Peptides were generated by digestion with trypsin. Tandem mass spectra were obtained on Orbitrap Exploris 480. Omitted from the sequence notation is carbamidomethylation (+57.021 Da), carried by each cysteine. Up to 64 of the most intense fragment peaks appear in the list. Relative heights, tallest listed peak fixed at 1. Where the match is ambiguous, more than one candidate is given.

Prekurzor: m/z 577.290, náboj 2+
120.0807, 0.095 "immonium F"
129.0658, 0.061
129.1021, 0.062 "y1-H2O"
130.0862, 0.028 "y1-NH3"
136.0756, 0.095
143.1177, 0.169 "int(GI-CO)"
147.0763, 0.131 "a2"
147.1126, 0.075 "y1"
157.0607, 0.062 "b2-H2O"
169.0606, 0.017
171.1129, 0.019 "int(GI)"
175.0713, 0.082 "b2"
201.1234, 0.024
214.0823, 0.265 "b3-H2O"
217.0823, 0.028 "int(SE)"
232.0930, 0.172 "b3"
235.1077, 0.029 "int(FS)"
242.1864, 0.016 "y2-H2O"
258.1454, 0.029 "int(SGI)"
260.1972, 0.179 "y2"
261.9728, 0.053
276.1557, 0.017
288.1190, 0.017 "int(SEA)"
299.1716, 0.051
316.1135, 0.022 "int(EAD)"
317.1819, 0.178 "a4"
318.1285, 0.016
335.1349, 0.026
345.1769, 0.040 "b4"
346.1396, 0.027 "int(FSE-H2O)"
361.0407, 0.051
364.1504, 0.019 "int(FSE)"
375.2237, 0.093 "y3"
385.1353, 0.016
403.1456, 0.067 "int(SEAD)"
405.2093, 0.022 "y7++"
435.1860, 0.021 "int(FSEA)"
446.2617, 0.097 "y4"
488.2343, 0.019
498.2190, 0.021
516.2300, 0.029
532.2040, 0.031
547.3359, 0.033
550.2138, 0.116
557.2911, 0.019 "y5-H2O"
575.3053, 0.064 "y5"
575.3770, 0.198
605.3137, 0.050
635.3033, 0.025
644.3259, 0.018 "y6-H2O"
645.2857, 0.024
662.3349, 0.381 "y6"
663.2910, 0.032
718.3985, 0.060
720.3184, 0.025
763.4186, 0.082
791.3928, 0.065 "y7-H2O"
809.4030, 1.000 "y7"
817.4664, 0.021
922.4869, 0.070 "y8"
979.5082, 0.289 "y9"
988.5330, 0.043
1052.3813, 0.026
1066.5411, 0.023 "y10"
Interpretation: SSGIFSEADLK
Conf.: 99%
Close rivals: n/a
PTMs: none
Elemental formula: C50H80N12O19
Theoretical neutral mass: 1152.5663 Da
Intensity explained: 76%
Bond coverage: 10 of 10
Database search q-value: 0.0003
Precursor neutral mass: 1152.565 Da
Likely interfering peptide: YGNVISELEK, charge 2, m/z 576.30; its peaks: y2 276.1557, b3 335.1349, y5 605.3137, y6 718.3985, y7 817.4664, y9 988.5330